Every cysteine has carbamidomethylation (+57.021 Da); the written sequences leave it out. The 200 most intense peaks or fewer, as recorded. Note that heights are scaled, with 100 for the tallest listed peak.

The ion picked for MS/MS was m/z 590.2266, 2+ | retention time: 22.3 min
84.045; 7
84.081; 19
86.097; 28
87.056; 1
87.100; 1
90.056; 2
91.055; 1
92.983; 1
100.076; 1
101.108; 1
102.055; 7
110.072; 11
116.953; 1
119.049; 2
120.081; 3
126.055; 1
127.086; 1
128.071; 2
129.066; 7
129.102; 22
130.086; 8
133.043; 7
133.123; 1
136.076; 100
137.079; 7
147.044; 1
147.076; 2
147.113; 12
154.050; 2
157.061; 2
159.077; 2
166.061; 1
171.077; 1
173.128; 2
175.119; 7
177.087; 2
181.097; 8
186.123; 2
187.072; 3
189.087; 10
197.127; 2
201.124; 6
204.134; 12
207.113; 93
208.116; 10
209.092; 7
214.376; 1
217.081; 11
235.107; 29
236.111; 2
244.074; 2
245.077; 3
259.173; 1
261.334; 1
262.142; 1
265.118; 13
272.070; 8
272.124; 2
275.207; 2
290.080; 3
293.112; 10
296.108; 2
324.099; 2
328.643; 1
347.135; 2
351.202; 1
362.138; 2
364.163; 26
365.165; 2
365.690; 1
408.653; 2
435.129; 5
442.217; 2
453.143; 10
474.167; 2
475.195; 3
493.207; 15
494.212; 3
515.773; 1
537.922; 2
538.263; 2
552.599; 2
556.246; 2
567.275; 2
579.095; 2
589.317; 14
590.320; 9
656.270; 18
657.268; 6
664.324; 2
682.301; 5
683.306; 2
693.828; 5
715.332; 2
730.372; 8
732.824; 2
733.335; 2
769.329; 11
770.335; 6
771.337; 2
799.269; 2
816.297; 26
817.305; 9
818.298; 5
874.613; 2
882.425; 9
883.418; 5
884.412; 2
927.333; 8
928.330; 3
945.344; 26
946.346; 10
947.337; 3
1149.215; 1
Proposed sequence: AYECYECGK (prob. 0.99)
Modified residues: only the fixed ones
Molecular formula: C49H70N12O18S2
Calculated monoisotopic mass: 1178.4372 Da
Backbone bonds with an ion: 7 of 8
From protein: Zinc finger protein 12 (ZNF12, P17014)
Protein positions: 604-612
Measured neutral mass: 1178.439 Da
Residues whose order the peaks leave open: A1-Y2
Explained peaks:
- Imm-Y, 136.076
- a2, 207.113
- b2, 235.107
- b6, 816.297
- y3, 364.163
- y7, 945.344
- y1-H2O, 129.102
- Imm-K-NH3, 84.081
- y5, 656.270
- y4, 493.207
- YE-CO internal, 265.118
- y1, 147.113
- y2, 204.134
- y7 isotope, 946.346
- a2 isotope, 208.116
- YEC internal, 453.143
- YE internal, 293.112
- b6 isotope, 817.305
- EC-H2O internal, 272.070
- y7-H2O, 927.333
- y1-NH3, 130.086
- Imm-E-H2O, 84.045
- Imm-C(cam), 133.043
- Imm-Y isotope, 137.079
- Imm-E, 102.055
- y5 isotope, 657.268
- EC internal, 290.080
- y4-H2O, 475.195
- y4 isotope, 494.212
- y7-H2O isotope, 928.330
- CY internal, 324.099
- y3 isotope, 365.165
- y2-H2O, 186.123
- b2 isotope, 236.111
- y6-NH3, 799.269
- CY-CO internal, 296.108
- y3-NH3, 347.135
- y6++, 408.653
- Imm-K, 101.108
- y5++, 328.643

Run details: Origin (species): Homo sapiens. Experimental condition: strain: LoVo. Peptides were generated by digestion with trypsin. Fragmentation type: HCD.